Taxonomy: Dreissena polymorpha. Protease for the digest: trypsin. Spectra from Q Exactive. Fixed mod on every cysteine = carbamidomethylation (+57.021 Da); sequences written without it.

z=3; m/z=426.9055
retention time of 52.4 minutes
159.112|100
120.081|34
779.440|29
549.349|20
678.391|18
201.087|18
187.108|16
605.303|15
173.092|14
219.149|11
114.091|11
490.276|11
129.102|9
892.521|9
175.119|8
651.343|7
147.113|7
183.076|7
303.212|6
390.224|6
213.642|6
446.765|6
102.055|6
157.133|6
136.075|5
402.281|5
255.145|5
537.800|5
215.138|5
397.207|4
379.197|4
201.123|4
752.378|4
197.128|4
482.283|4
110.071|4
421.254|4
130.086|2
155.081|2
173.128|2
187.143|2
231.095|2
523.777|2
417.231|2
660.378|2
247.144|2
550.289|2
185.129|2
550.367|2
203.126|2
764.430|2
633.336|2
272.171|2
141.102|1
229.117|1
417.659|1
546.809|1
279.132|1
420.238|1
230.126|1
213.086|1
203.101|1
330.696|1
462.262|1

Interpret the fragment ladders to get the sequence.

Precursor neutral mass is 1277.695 Da (m/z 426.9055, charge state 3+).

Start at 19.018 (water plus a proton) and follow the y series from the C-terminus:
y1 147.113: +128.095 = K
y2 303.212: +156.099 = R
y3 402.281: +99.069 = V
y4 549.349: +147.068 = F
y5 678.391: +129.042 = E
y6 779.440: +101.049 = T
y7 892.521: +113.081 = L/I
From: last y ion; to: whole peptide (MH+); difference: 386.18 = a gap, left open

Putting the steps together: <386.18>LTEFVRK. This is not a full sequence. L is written for L/I.

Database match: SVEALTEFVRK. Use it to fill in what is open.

386.18: SVEA, 386.180 by calculation
The peptide's calculated mass is 1277.698 Da.

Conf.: almost certain, 99%
Peak identities: 147.113 = y1, 303.212 = y2, 402.281 = y3, 549.349 = y4, 678.391 = y5, 779.440 = y6, 390.224 = y6^2, 892.521 = y7, 446.765 = y7^2, 482.283 = y8^2, 546.809 = y9^2, 187.108 = b2, 129.102 = y1-18, 130.086 = y1-17, 660.378 = y5-18, 330.696 = y5-18^2, 537.800 = y9-18^2, 159.112 = a2, 157.133 = int(AL-28), 173.092 = int(EA-28), 183.076 = int(EA-18), 185.129 = int(AL), 187.143 = int(LT-28), 197.128 = int(LT-18), 201.087 = int(EA), 201.123 = int(VE-28), 203.101 = int(TE-28), 213.086 = int(TE-18), 215.138 = int(LT), 219.149 = int(FV-28), 229.117 = int(VE), 231.095 = int(TE), 247.144 = int(FV), 102.055 = imm E, 120.081 = imm F